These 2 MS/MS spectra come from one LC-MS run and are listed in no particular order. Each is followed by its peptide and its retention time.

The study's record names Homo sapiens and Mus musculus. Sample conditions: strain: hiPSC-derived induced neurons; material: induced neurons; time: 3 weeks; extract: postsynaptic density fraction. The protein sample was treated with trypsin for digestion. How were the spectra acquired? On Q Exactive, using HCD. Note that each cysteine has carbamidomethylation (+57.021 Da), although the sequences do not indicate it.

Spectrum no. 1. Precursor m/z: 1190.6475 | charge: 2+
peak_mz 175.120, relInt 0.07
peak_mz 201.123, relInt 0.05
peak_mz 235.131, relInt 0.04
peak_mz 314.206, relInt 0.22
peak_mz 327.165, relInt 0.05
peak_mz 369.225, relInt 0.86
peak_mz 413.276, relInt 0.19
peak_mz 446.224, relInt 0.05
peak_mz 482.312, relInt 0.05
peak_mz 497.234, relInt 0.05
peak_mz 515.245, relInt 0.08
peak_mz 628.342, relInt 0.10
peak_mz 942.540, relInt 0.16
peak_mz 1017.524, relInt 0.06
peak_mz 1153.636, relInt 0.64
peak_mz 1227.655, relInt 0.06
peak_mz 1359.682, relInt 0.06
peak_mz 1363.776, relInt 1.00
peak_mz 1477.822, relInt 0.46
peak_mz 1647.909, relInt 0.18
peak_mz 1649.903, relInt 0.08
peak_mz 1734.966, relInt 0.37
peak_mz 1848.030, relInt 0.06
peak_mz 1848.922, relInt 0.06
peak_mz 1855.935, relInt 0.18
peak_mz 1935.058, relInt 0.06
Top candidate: STSGLSISGLNPLPNPSYLLPPR (confidence 99%)
Marked peaks: 175.120 (y1) | 369.225 (y3) | 482.312 (y4) | 942.540 (y8) | 1153.636 (y10) | 1363.776 (y12) | 1477.822 (y13) | 1647.909 (y15) | 1734.966 (y16) | 1848.030 (y17) | 1935.058 (y18) | 446.224 (b5) | 1017.524 (b11) | 1227.655 (b13) | 515.245 (b6-H2O) | 628.342 (b7-H2O) | 201.123 (LS internal) | 314.206 (LSI internal)
RT: 90.3 min

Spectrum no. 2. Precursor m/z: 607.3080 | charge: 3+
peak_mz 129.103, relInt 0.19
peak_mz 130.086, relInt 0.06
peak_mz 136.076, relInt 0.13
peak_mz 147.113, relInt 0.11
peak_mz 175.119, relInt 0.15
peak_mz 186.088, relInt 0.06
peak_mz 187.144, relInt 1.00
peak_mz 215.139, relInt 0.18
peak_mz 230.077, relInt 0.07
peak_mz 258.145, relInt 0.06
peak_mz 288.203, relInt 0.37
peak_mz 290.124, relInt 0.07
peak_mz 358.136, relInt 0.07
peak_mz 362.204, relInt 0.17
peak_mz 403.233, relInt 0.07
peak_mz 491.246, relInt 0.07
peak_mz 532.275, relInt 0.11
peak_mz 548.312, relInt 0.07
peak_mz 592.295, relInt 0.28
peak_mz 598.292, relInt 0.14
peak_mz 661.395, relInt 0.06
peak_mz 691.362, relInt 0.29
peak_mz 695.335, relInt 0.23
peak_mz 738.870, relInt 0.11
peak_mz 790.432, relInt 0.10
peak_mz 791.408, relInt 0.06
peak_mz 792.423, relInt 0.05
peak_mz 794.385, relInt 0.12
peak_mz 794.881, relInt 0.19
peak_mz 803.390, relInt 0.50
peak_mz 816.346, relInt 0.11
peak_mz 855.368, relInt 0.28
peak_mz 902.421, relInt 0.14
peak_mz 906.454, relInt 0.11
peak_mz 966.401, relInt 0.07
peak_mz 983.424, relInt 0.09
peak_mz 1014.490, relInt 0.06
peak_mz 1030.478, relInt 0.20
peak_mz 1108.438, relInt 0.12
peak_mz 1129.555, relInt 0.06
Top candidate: TIETRN[+0.9840]GEQVVTESQK (confidence 95%)
Marked peaks: 147.113 (y1) | 362.204 (y3) | 491.246 (y4) | 592.295 (y5) | 691.362 (y6) | 790.432 (y7) | 738.870 (y13^2) | 803.390 (y14^2) | 215.139 (b2) | 902.421 (b8) | 1030.478 (b9) | 1129.555 (b10) | 129.103 (y1-H2O) | 130.086 (y1-NH3) | 258.145 (y2-NH3) | 794.385 (y14-H2O^2) | 794.881 (y14-NH3^2) | 187.144 (a2)
RT: 27.5 min